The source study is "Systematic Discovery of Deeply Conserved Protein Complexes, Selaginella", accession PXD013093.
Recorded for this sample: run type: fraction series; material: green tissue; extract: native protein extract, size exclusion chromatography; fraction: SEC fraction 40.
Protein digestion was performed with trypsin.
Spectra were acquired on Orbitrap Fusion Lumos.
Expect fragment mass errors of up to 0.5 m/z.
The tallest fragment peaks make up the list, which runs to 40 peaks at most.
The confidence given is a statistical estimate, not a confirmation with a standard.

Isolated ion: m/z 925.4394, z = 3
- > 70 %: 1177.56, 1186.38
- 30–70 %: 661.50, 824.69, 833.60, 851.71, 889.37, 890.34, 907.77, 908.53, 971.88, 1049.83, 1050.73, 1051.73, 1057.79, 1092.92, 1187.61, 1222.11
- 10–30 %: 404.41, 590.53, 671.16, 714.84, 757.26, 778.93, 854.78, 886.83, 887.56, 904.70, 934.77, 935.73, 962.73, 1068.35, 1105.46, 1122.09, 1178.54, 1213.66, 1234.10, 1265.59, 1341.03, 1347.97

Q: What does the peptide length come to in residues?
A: It contains 25 residues.

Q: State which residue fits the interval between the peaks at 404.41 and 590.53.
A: Here the gap is 186.12, a match for tryptophan (W) with its residue mass of 186.08.

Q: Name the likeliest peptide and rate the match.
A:
#1 VRDALTTEQLGYSYQDTGDAWASAR (almost certain)

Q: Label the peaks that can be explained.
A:
- 404.41: y4
- 590.53: y5 +W
- 661.50: y6 +A
- 833.60: y8 +GD
- 934.77: y9 +T
- 1049.83: y10 +D
- 1177.56: y11 +Q
- 671.16: y12^2 +Y
- 824.69: y15^2 +GYS
- 1347.97: b12
- 971.88: b17^2
- 1057.79: b19^2 +GD
- 1186.38: b21^2 +AW
- 854.78: b15-18^2
- 962.73: b17-18^2
- 886.83: b8 or y24-18^3
- 1178.54: y11 iso1

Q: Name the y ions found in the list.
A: y4, y5, y6, y8, y9, y10, y11, y12 and y15.

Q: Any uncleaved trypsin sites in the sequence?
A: 1: after R2.

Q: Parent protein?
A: Tyrosinase copper-binding domain-containing protein (SELMODRAFT_185154, D8T3T5), residues 413 to 437.

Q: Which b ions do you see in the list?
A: b12, b17, b19 and b21.